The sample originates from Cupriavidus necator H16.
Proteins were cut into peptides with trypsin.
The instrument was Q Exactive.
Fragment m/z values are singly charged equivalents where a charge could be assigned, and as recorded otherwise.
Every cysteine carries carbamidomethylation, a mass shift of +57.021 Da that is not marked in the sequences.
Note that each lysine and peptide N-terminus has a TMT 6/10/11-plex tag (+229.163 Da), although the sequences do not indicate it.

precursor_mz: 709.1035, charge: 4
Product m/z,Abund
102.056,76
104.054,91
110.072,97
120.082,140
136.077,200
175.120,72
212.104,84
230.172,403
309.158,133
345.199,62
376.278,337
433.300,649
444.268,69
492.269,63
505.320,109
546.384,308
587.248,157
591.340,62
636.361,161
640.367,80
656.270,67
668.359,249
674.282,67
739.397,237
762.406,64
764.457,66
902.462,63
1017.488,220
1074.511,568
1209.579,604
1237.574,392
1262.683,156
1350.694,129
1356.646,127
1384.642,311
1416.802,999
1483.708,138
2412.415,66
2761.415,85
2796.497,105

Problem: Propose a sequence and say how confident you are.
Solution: VDSHAYDGYFVPPNYDSMIGK
Confidence in the match: 99%
Lower-ranked matches: none in contention

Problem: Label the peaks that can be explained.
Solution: imm. M (104.054), imm. H (110.072), imm. F (120.082), imm. Y (136.077), internal-PN (212.104), intact tag (230.172), internal-PPN (309.158), y_1 (376.278), y_2 (433.300), b_2 (444.268), y_3 (546.384), internal-PPNYD (587.248), a_4 (640.367), b_4 (668.359), internal-PPNYDS (674.282), b_5 (739.397), y_5 (764.457), b_6 (902.462), b_7 (1017.488), b_8 (1074.511), a_9 (1209.579), b_9 (1237.574), y_10 (1350.694), a_10 (1356.646), b_10 (1384.642), b_11 (1483.708)